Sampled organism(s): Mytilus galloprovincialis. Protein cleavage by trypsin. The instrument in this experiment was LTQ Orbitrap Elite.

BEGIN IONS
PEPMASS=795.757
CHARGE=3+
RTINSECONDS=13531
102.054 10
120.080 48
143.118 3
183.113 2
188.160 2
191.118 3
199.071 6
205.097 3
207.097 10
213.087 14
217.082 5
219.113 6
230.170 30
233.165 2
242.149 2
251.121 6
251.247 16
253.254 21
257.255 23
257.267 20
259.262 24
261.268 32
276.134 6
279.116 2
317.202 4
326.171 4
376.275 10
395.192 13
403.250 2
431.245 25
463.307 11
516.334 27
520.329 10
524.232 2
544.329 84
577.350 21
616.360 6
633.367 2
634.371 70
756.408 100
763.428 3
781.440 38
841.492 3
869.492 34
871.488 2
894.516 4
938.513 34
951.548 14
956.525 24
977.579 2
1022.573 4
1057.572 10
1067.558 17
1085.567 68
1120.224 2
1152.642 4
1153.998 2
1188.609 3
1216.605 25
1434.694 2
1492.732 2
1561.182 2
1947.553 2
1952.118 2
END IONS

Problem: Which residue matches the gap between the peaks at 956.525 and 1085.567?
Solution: That is a gap of 129.042, so it matches glutamate (E) (residue mass 129.043).

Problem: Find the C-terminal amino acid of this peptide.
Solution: Residue: lysine (K).

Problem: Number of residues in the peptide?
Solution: It contains 19 residues.

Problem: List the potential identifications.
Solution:
1. [TMT6plex]-SNLPDLSEMFAGLFGGGSK[TMT6plex] | almost certain

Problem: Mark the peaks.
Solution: immonium E (102.054); immonium F (120.080); FA-CO internal (191.118); SE-H2O internal (199.071); FG internal (205.097); PD internal (213.087); SE internal (217.082); FA internal (219.113); cleaved tag (230.170); AGL internal (242.149); MF-CO internal (251.121); FAG internal (276.134); MF internal (279.116); b1 (317.202); LPD internal (326.171); y1 (376.275); a2 (403.250); b2 (431.245); y2 (463.307); a3 (516.334); y3 (520.329); b3 (544.329); y4 (577.350); y5-H2O (616.360); y5 (634.371); b5 (756.408); y6-H2O (763.428); y6 (781.440); a6 (841.492); b6 (869.492); y7 (894.516); b7-H2O (938.513); y8 (951.548); b7 (956.525); y9 (1022.573); a8 (1057.572); b8-H2O (1067.558); b8 (1085.567); a9 (1188.609); b9 (1216.605)

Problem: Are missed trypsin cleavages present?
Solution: None present.

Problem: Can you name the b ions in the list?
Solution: b1, b2, b3, b5, b6, b7, b8 and b9.